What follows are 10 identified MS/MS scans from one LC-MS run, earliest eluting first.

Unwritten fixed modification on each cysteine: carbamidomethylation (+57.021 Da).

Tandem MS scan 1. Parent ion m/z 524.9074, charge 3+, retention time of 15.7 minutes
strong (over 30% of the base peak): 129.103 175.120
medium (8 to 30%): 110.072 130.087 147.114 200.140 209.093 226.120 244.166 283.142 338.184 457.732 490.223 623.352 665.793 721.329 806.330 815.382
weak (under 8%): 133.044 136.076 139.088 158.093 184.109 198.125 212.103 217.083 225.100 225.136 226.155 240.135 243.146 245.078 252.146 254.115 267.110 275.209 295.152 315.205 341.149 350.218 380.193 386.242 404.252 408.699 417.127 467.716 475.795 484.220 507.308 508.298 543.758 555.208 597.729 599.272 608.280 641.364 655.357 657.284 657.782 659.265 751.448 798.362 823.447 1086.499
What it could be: {"NKDEGDVCNHEKK": 0.99}
Precursor neutral mass: 1571.700 Da
Fragment annotation:
ion	m/z
imm(H)	110.072
y1-H2O	129.103
y1-NH3	130.087
imm(C(cam))	133.044
y1	147.114
b2-H2O	225.136
b2-NH3	226.120
b2	243.146
y2	275.209
b3-NH3	341.149
y3-H2O	386.242
y3	404.252
internal DEGD	417.127
y7^2	457.732
y9^2	543.758
y10-H2O^2	599.272
y10^2	608.280
y5	655.357
y11-NH3^2	657.284
y11-NH3^2 13C	657.782
b6	659.265
y11^2	665.793
y12-NH3^2	721.329
y6-NH3	798.362
y6	815.382
y9	1086.499

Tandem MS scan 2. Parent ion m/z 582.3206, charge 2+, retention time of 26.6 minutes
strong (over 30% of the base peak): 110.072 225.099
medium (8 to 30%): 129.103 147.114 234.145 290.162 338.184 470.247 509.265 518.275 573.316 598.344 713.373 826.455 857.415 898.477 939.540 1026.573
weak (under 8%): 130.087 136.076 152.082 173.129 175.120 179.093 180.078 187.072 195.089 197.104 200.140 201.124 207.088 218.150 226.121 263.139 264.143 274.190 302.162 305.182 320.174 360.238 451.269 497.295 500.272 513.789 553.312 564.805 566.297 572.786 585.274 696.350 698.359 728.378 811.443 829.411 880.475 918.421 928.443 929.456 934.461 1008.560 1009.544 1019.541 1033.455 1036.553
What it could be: {"HSILDTHGRK": 0.99}
Precursor neutral mass: 1162.627 Da
Fragment annotation:
ion	m/z
imm(H)	110.072
y1-H2O	129.103
y1-NH3	130.087
y1	147.114
internal SI-CO	173.129
internal HG	195.089
a2	197.104
internal SI	201.124
b2-H2O	207.088
b2	225.099
b3-H2O	320.174
b3	338.184
y3	360.238
b4	451.269
y4	497.295
b9^2	509.265
y9^2	513.789
b5	566.297
p-H2O^2	573.316
y5	598.344
y6-NH3	696.350
y6	713.373
y7	826.455
y8	939.540
y9-H2O	1008.560
y9-NH3	1009.544
y9	1026.573

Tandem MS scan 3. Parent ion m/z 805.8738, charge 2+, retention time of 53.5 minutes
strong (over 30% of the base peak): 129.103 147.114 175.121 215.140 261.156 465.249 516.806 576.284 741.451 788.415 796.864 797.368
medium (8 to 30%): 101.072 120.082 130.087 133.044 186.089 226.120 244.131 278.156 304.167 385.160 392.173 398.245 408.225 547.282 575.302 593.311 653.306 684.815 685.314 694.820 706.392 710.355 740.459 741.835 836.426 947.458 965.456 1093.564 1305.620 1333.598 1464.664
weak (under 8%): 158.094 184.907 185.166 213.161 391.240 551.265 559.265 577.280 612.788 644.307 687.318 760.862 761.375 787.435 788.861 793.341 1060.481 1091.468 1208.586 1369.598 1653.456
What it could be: {"EICDKERECLMK": 0.99}
Precursor neutral mass: 1609.733 Da
Fragment annotation:
ion	m/z
y1-H2O	129.103
y1-NH3	130.087
imm(C(cam))	133.044
y1	147.114
a2	215.140
y2	278.156
b3-H2O	385.160
y3	391.240
y8^2	547.282
y10^2	684.815
y10^2 13C	685.314
p-H2O^2	796.864
p-NH3^2	797.368
y6	836.426
y7-H2O	947.458
y7	965.456
b8	1060.481
y8	1093.564
y9	1208.586
b10	1333.598
y11-NH3	1464.664

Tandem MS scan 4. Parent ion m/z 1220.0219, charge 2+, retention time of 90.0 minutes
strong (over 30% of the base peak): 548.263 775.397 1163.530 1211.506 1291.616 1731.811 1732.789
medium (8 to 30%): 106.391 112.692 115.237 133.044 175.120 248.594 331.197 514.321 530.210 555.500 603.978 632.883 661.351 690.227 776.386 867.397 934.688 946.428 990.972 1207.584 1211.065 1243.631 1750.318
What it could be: {"GATCSACPNNDKCLDNLCVNR": 0.90}
Precursor neutral mass: 2438.029 Da
Fragment annotation:
ion	m/z
imm(C(cam))	133.044
y1	175.120
b6-H2O	530.210
y4	548.263
y5	661.351
b7-H2O	690.227
y6	775.397
y15^2	946.428
y9	1163.530
p-NH3^2	1211.506
y10	1291.616
y14	1731.811

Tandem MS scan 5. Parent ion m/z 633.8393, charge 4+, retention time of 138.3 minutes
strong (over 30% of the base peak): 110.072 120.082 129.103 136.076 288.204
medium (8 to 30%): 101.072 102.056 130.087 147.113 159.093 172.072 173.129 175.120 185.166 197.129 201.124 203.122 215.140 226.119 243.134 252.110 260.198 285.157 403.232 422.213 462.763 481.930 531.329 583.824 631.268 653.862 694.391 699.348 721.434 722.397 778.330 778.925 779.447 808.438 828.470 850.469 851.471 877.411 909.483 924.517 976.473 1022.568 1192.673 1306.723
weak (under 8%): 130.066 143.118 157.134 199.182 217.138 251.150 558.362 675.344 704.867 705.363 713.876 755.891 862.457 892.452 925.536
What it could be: {"SDKGNEFVVIHNGIITNYKDLR": 0.99}
Precursor neutral mass: 2531.328 Da
Fragment annotation:
ion	m/z
imm(E)	102.056
imm(H)	110.072
imm(F)	120.082
imm(Y)	136.076
internal GN	172.072
y1	175.120
internal IT-H2O	197.129
internal IT	215.140
internal IH	251.150
internal HN	252.110
internal NGI	285.157
y2	288.204
y3	403.232
y12^3	481.930
y4	531.329
b6	631.268
y11^2	653.862
y5	694.391
b13^2	699.348
y12-NH3^2	713.876
y12^2	722.397
b14^2	755.891
y13^2	778.925
y6	808.438
y14^2	828.470
b8	877.411
y7-NH3	892.452
y7	909.483
b9	976.473
y8	1022.568
y10	1192.673
y11	1306.723

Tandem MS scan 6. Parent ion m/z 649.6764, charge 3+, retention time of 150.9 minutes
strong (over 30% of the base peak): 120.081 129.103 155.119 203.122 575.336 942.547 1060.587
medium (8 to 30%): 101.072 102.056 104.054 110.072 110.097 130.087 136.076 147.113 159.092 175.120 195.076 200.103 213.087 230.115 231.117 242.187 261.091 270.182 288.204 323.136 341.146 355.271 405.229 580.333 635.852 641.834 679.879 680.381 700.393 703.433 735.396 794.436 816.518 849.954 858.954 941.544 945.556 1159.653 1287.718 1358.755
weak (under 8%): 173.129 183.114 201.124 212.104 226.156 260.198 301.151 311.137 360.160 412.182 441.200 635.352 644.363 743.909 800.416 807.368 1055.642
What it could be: {"VMETQAQVDELKGIMVR": 0.99}
Precursor neutral mass: 1946.007 Da
Fragment annotation:
ion	m/z
imm(Q)	101.072
imm(E)	102.056
imm(M)	104.054
y1	175.120
internal QA	200.103
a2	203.122
internal TQ-H2O	212.104
internal TQ	230.115
b2	231.117
internal LK	242.187
internal ME	261.091
internal TQA	301.151
b3	360.160
y3	405.229
y5	575.336
y10^2	580.333
y11-H2O^2	635.352
y11-NH3^2	635.852
y11^2	644.363
y12^2	679.879
y12^2 13C	680.381
y6	703.433
y13-NH3^2	735.396
y13^2	743.909
y14^2	794.436
y7	816.518
y15-H2O^2	849.954
y15^2	858.954
y8	945.556
y9	1060.587
y10	1159.653
y11	1287.718
y12	1358.755

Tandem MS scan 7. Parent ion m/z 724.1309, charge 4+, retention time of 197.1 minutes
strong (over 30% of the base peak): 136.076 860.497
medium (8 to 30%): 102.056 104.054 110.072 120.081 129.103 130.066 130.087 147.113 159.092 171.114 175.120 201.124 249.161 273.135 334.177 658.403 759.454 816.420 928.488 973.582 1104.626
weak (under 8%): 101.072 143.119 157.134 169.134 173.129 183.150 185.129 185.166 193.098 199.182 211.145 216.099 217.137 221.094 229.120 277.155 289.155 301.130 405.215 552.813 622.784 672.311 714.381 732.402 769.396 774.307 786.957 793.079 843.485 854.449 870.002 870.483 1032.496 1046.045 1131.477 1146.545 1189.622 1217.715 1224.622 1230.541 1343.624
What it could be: {"IGYLAASQSFHEGTDVIMLTTNQIRK": 0.90}
Precursor neutral mass: 2892.494 Da
Fragment annotation:
ion	m/z
imm(Q)	101.072
imm(E)	102.056
imm(M)	104.054
imm(H)	110.072
imm(F)	120.081
y1-H2O	129.103
y1-NH3	130.087
imm(Y)	136.076
a2	143.119
y1	147.113
internal LA-CO	157.134
b2	171.114
internal LA	185.129
internal GY-CO	193.098
internal SQ	216.099
internal GY	221.094
internal YL-CO	249.161
internal YL	277.155
b3	334.177
internal GYLA	405.215
y9^2	552.813
y5	658.403
y6	759.454
y22^3	816.420
y7	860.497
y16^2	928.488
y8	973.582
y9	1104.626
y10	1217.715

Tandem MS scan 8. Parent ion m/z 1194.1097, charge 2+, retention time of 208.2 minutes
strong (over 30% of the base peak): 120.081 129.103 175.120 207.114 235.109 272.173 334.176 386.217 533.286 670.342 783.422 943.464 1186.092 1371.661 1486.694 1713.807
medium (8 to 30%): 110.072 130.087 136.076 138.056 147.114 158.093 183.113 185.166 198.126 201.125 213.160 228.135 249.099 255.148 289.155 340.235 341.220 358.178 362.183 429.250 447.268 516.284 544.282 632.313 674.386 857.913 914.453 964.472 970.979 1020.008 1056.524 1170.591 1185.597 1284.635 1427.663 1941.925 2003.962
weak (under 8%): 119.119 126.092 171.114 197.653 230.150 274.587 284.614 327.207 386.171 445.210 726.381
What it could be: {"SFVLNLGK[Acetyl]DSNNLCLHFNPR": 0.99}
Precursor neutral mass: 2386.205 Da
Fragment annotation:
ion	m/z
imm(H)	110.072
imm(F)	120.081
imm(K(ac)-NH3)	126.092
y1-NH3	158.093
internal LG	171.114
y1	175.120
internal VL-CO	185.166
a2	207.114
internal VL	213.160
internal LN	228.135
b2	235.109
y2-NH3	255.148
y2	272.173
b3	334.176
internal LNL	341.220
y3	386.217
b4-H2O	429.250
b4	447.268
y4	533.286
b5-NH3	544.282
y5	670.342
b6	674.386
y6	783.422
y7	943.464
y16^2	970.979
y9	1170.591
p-NH3^2	1185.597
p-NH3^2 13C	1186.092
y10	1284.635
y11	1371.661
y12	1486.694
y14	1713.807

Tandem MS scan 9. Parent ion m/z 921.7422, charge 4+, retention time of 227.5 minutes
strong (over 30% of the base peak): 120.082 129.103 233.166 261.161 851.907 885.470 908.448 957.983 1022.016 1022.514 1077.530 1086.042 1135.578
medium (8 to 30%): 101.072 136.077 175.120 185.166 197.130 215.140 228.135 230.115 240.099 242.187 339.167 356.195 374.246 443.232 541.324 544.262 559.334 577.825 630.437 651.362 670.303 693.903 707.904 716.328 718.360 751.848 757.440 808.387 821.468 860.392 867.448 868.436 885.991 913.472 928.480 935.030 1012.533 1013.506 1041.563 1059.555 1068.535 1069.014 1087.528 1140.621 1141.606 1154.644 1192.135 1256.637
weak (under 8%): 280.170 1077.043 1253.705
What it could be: {"LFLKKPSETQELVQQVLSLATQDSDNPDLRDR": 0.99}
Precursor neutral mass: 3682.940 Da
Fragment annotation:
ion	m/z
imm(Q)	101.072
imm(F)	120.082
y1	175.120
internal VQ	228.135
internal TQ	230.115
a2	233.166
internal LK	242.187
b2	261.161
y4^2	280.170
internal VQQ	356.195
b3	374.246
y7^2	443.232
y4-H2O	541.324
y9^2	544.262
y4	559.334
b5	630.437
b11^2	651.362
b12^2	707.904
y12^2	716.328
y13^2	751.848
b13^2	757.440
y14^2	808.387
b14^2	821.468
y15^2	851.907
y7-H2O	867.448
y7-NH3	868.436
y16^2	908.448
b16^2	935.030
y17^2	957.983
y18-NH3^2	1013.506
y18^2	1022.016
y18^2 13C	1022.514
y19-H2O^2	1077.043
y19-NH3^2	1077.530
y19^2	1086.042
y9	1087.528
y20^2	1135.578
y22^2	1256.637

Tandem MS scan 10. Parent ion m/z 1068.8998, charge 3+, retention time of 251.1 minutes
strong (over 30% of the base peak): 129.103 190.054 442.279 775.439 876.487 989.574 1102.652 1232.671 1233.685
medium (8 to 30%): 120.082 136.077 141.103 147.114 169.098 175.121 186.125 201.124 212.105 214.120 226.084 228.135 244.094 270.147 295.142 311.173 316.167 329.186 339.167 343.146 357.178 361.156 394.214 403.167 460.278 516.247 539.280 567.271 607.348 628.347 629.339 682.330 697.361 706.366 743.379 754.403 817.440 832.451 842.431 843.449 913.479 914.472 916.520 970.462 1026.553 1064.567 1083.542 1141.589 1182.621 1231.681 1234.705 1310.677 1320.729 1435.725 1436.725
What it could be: {"KVQNGAEQDLVQTLSCLSMIITPAFAELK": 0.99}
Precursor neutral mass: 3203.678 Da
Fragment annotation:
ion	m/z
imm(F)	120.082
y1-H2O	129.103
internal PA-CO	141.103
y1	147.114
internal PA	169.098
internal LS	201.124
internal VQ	228.135
internal QD	244.094
internal TPA	270.147
internal VQT-H2O	311.173
internal PAF	316.167
internal VQT	329.186
internal LSC-H2O	343.146
internal QDL	357.178
internal LSC	361.156
y4	460.278
internal PAFAE	516.247
y5	607.348
b13-H2O^2	697.361
b13^2	706.366
y7	775.439
y8	876.487
b9	970.462
y9	989.574
b10	1083.542
y10	1102.652
b11	1182.621
b12	1310.677
y12	1320.729

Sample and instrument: The biological material was derived from Homo sapiens. Recorded for this sample: material: cell line; strain: IOSE397. Proteolysis was carried out with trypsin. Spectra were acquired by HCD fragmentation.